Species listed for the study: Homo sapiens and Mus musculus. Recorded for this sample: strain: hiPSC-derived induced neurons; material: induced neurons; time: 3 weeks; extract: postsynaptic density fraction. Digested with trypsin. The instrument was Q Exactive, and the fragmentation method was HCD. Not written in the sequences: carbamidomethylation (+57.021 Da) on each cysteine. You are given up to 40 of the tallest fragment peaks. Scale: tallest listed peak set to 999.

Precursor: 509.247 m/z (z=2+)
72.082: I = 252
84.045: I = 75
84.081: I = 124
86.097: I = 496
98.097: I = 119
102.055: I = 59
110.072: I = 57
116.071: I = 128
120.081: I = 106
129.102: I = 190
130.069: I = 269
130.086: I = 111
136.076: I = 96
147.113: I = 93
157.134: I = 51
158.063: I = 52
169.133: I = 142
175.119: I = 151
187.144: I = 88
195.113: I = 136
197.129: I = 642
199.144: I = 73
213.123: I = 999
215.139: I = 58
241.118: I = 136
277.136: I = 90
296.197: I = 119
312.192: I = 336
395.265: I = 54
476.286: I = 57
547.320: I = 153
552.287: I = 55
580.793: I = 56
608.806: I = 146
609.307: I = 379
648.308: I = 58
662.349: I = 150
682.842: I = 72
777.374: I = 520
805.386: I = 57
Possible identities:
  (+26)-DVDDATLSR - fair, 70%
Assignments:
ion	m/z
imm. V	72.082
imm. L/I	86.097
y1	175.119
internal TL-CO	187.144
internal TL-H2O	197.129
a2	213.123
internal TL	215.139
b2	241.118
y4	476.286
y5	547.320
y6	662.349
y7	777.374